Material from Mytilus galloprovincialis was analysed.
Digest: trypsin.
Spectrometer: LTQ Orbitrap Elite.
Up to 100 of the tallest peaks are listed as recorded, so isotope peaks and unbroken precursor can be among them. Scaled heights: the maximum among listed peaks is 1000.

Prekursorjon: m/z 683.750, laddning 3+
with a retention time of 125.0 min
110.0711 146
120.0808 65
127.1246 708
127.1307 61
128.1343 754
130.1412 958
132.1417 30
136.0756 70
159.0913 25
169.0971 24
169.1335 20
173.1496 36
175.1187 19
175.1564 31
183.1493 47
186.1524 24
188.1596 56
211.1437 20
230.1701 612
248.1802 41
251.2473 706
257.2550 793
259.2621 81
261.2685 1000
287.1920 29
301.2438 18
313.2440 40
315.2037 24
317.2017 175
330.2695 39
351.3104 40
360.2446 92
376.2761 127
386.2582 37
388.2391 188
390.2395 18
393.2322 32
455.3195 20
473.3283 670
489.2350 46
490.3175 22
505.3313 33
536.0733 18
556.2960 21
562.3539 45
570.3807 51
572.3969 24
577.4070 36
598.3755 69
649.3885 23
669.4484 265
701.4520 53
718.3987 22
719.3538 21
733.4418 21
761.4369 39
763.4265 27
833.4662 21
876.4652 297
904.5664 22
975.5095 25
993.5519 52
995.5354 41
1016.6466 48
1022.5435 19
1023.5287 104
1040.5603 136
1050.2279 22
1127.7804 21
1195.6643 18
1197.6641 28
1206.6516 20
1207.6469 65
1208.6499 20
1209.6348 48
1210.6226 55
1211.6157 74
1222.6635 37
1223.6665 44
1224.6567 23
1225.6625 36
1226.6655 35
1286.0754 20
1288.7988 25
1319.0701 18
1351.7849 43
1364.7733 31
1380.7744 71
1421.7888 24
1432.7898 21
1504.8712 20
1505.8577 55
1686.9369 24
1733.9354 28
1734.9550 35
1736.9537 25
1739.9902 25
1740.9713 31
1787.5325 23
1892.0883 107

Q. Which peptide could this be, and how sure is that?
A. (tmt)-SAPIYDFK(tmt)PVPK(tmt)
How sure: secure, 99%

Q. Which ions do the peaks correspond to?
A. tag reporter = 130.1412 | tag reporter = 128.1343 | tag reporter = 127.1246 | y2 = 473.3283 | cleaved tag = 230.1701 | b6 = 876.4652 | y4 = 669.4484 | b2 = 388.2391 | b1 = 317.2017 | y1 = 376.2761 | b7 = 1023.5287 | a2 = 360.2446 | imm Y = 136.0756 | b4 = 598.3755 | imm F = 120.0808 | tag reporter = 127.1307 | int. FK(tmt)PV = 701.4520 | a4 = 570.3807 | int. PIYD = 489.2350 | a7 = 995.5354 | b5 = 761.4369 | y7 = 1288.7988 | y3 = 572.3969 | a5 = 733.4418 | y2-H2O = 455.3195

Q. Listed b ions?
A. b1, b2, b4, b5, b6 and b7.

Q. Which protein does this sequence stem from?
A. Uncharacterized protein (MGAL_10B023831, A0A8B6CQP4), residues 128 to 139.